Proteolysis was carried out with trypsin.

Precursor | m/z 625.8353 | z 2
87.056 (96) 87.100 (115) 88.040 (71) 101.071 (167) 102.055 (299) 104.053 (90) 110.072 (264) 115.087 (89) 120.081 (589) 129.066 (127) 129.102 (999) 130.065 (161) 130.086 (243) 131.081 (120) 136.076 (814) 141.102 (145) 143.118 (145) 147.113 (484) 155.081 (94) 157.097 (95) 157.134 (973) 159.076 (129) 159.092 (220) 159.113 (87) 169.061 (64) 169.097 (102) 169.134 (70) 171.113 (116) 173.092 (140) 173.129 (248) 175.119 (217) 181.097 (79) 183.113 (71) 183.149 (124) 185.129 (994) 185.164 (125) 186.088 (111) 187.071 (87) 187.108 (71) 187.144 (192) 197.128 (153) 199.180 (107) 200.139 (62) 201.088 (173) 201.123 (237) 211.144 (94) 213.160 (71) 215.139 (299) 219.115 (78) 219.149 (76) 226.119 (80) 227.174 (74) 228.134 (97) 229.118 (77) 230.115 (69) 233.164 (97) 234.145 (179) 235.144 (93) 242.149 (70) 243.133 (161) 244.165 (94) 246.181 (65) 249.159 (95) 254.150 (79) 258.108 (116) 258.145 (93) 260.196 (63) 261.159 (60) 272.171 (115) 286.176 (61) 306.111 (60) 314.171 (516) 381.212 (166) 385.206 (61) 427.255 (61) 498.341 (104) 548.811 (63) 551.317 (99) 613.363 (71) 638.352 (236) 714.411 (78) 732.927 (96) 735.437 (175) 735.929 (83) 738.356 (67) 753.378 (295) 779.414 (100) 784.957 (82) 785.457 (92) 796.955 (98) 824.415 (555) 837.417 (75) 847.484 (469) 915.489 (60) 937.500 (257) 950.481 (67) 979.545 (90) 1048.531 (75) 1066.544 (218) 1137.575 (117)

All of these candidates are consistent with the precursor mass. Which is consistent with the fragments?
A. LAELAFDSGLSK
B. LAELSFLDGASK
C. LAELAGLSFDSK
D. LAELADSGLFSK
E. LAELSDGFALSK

Selected: D, LAELADSGLFSK.

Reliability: 99%
Peak identities: 88.040 -> imm D | 102.055 -> imm E | 120.081 -> imm F | 129.102 -> y1-H2O | 130.086 -> y1-NH3 | 147.113 -> y1 | 157.134 -> a2 | 185.129 -> b2 | 234.145 -> y2 | 258.145 -> int SGL | 286.176 -> a3 | 314.171 -> b3 | 381.212 -> y3 | 385.206 -> int AELA | 427.255 -> b4 | 551.317 -> y5 | 638.352 -> y6 | 753.378 -> y7 | 824.415 -> y8 | 937.500 -> y9 | 1048.531 -> y10-H2O | 1066.544 -> y10 | 1137.575 -> y11